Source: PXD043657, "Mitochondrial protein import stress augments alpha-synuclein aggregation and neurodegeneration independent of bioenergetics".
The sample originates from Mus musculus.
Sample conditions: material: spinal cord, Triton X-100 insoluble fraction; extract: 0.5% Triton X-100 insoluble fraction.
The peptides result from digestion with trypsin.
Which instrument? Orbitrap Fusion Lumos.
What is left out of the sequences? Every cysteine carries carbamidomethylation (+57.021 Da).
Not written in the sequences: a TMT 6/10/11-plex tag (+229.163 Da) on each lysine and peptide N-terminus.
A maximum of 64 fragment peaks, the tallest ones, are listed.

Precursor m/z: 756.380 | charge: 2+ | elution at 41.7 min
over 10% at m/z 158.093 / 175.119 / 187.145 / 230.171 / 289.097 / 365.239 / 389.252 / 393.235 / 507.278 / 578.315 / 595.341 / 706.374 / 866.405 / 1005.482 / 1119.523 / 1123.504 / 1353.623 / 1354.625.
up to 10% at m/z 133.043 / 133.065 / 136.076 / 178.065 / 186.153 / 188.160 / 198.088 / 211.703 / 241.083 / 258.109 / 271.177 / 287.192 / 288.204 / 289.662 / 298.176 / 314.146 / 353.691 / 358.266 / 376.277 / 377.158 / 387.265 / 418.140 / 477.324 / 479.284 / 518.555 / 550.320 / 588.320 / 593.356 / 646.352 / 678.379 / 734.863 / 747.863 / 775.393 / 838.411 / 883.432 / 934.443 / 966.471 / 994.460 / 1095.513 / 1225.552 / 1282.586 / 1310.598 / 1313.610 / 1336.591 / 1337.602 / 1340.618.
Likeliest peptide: YNAQCQETIR
How sure: 99%
PTMs: only the fixed ones
Calculated monoisotopic mass: 1510.7401 Da
Share of listed intensity explained: 68%
Bond coverage: 9 of 9
Precursor neutral mass: 1510.745 Da
Residues the ladder does not order: none
Fragment matches: 175.119 -> y1, 288.204 -> y2, 389.252 -> y3, 646.352 -> y5, 934.443 -> y7, 1005.482 -> y8, 1119.523 -> y9, 393.235 -> b1, 507.278 -> b2, 578.315 -> b3, 706.374 -> b4, 866.405 -> b5, 994.460 -> b6, 1123.504 -> b7, 158.093 -> y1-NH3, 271.177 -> y2-NH3, 365.239 -> a1, 479.284 -> a2, 550.320 -> a3, 678.379 -> a4, 838.411 -> a5, 966.471 -> a6, 1095.513 -> a7, 747.863 -> p-NH3++, 258.109 -> int. QE, 289.097 -> int. QC, 314.146 -> int. NAQ, 418.140 -> int. CQE, 133.043 -> immonium C(cam), 136.076 -> immonium Y, 230.171 -> intact tag